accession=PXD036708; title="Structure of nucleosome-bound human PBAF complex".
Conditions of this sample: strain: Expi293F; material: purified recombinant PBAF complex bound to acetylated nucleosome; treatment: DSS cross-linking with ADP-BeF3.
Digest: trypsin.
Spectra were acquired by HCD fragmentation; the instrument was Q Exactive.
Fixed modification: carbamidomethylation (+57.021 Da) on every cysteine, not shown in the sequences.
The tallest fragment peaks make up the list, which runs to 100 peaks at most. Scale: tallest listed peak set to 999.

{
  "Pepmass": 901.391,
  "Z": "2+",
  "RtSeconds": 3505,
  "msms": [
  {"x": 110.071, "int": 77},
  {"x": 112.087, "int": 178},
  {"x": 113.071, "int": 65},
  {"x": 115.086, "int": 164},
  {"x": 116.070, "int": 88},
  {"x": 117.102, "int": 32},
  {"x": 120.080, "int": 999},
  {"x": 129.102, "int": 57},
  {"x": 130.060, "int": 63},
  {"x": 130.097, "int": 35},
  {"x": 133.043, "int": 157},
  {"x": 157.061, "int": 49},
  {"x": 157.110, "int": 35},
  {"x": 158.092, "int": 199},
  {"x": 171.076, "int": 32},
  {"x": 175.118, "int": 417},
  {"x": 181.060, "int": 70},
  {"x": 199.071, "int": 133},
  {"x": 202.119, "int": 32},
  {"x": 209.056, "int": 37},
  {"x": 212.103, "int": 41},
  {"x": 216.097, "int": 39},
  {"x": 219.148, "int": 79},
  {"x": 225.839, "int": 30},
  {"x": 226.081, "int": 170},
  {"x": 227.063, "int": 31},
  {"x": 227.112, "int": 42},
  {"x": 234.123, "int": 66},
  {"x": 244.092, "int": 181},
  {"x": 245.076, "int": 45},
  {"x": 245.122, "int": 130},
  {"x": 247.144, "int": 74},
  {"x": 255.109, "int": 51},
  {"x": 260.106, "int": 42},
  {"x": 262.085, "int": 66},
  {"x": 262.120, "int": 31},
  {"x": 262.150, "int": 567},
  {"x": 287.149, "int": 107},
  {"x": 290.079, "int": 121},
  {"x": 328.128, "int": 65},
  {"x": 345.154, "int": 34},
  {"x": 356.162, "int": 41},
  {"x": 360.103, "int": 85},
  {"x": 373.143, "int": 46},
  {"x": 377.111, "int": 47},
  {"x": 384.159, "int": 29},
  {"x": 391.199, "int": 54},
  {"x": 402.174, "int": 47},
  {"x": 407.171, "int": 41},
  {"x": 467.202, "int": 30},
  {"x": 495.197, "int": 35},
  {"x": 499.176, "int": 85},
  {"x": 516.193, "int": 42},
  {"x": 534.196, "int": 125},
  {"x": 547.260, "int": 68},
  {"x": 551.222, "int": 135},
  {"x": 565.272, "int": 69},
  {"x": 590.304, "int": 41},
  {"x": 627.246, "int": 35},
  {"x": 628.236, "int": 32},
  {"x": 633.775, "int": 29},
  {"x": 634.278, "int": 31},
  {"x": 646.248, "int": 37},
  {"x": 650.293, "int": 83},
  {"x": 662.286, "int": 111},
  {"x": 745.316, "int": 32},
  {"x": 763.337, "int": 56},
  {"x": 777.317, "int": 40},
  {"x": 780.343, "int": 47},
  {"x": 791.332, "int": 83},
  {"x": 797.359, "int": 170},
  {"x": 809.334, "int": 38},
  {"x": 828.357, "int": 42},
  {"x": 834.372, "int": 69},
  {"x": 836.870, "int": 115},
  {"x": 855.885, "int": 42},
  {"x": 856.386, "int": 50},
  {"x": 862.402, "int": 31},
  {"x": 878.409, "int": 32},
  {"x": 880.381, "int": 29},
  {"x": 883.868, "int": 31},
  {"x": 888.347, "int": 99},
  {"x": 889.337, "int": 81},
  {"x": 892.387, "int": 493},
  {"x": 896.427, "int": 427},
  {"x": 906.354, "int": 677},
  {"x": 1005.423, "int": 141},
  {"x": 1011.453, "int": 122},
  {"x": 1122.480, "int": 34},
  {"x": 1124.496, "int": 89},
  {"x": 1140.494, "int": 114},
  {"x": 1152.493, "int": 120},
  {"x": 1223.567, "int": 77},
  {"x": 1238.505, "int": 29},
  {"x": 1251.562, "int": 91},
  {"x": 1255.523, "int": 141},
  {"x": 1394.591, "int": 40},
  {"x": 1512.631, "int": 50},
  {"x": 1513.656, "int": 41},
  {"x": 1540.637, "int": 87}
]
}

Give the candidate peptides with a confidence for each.
ENFRDEDVFVCESR
Confidence: confident, 99%
Runners-up: none found

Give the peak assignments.
mz,ion
120.08,immonium F
906.35,b7
262.15,y2
892.39,parent-H2O^2
896.43,y7
175.12,y1
158.09,y1-NH3
244.09,b2
112.09,immonium R-NH3
797.36,y6
226.08,b2-H2O
133.04,immonium C(cam)
1005.42,b8
1255.52,y10
551.22,y4
245.12,y2-NH3
534.20,y4-NH3
1011.45,y8
290.08,int(CE)
1152.49,b9
836.87,y13^2
1140.49,y9
662.29,b5
888.35,b7-H2O
1251.56,b10
1124.50,a9
1540.64,b12
360.10,int(DED)
650.29,y5
791.33,b6
889.34,b7-NH3
219.15,int(VF-CO)
1223.57,a10
247.14,int(VF)
547.26,b4
234.12,int(NF-CO)
262.09,int(CE-CO)
763.34,a6
1512.63,a12
377.11,int(CES)
245.08,int(DE)
260.11,int(VC)
828.36,y13-NH3^2
407.17,int(FVC)
216.10,a2
157.11,y1-H2O
1122.48,y9-H2O
878.41,y7-H2O
262.12,int(NF)
227.06,b2-NH3
1238.51,y10-NH3